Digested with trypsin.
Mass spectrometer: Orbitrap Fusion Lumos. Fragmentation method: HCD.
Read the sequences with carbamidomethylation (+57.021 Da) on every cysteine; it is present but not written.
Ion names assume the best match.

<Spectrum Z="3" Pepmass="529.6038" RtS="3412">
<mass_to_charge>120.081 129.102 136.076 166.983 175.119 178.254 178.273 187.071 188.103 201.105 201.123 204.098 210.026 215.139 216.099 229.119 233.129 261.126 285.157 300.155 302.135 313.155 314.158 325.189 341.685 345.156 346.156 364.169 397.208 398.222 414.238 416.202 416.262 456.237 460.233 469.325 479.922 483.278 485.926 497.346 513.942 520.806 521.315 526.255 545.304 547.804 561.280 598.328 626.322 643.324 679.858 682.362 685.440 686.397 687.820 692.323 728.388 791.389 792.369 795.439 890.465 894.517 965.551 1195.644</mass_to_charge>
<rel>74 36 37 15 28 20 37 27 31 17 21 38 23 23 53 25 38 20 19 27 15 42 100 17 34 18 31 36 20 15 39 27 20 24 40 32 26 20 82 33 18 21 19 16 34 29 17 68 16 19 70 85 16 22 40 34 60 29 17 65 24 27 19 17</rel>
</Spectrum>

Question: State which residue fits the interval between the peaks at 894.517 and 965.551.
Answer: Gap 71.034: alanine (A), residue mass 71.037.

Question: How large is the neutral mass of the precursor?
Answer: From (m/z − 1.00728) × 3 we get 1585.790 Da.

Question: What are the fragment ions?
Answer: 175.119 y1+ +R, 416.262 y3+ +IQ, 545.304 y4+ +E, 682.362 y5+ +H, 341.685 y5++, 795.439 y6+ +I, 398.222 y6++, 894.517 y7+ +V, 965.551 y8+ +A, 483.278 y8++, 547.804 y9++ +E, 1195.644 y10+ +T, 598.328 y10++, 679.858 y11++ +Y, 728.388 y12++ +P, 485.926 y12+++, 792.369 b7+, 201.105 a2+, 364.169 a3+, 300.155 int. EAV, 302.135 int. TEA, 136.076 imm(Y)

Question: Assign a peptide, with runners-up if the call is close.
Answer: MPYTEAVIHEIQR [0.99]